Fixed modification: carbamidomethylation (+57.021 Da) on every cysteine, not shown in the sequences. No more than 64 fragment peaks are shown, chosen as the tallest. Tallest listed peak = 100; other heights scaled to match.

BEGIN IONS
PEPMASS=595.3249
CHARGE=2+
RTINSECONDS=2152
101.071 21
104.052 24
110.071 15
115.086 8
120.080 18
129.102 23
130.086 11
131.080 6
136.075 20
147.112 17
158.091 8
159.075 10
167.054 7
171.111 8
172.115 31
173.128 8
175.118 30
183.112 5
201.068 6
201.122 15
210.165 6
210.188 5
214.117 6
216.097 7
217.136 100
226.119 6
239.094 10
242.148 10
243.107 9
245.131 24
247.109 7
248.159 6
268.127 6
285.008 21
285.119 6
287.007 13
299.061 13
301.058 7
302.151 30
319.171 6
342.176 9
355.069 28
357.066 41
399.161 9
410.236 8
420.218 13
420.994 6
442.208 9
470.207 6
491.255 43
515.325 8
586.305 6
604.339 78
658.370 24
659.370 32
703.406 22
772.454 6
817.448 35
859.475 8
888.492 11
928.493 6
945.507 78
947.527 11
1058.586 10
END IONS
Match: MLGANVIATSGR (high)
Modified residues: none; Precursor mass error: +5.7 ppm; Explained intensity: 51%; Bond coverage: 10 of 11; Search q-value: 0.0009; Residues the ladder does not order: S10-G11
What each peak is: 104.052 -> M immonium, 158.091 -> y(1)-NH3, 171.111 -> int. LG, 175.118 -> y(1), 214.117 -> int. NV, 217.136 -> a(2), 242.148 -> int. LGA, 243.107 -> int. GAN, 245.131 -> b(2), 302.151 -> b(3), 319.171 -> y(3), 342.176 -> int. GANV, 420.218 -> y(4), 470.207 -> b(5)-NH3, 491.255 -> y(5), 586.305 -> b(6), 604.339 -> y(6), 703.406 -> y(7), 817.448 -> y(8), 888.492 -> y(9), 945.507 -> y(10), 1058.586 -> y(11)

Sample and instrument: The peptides result from digestion with trypsin. Instrument | Q Exactive HF-X.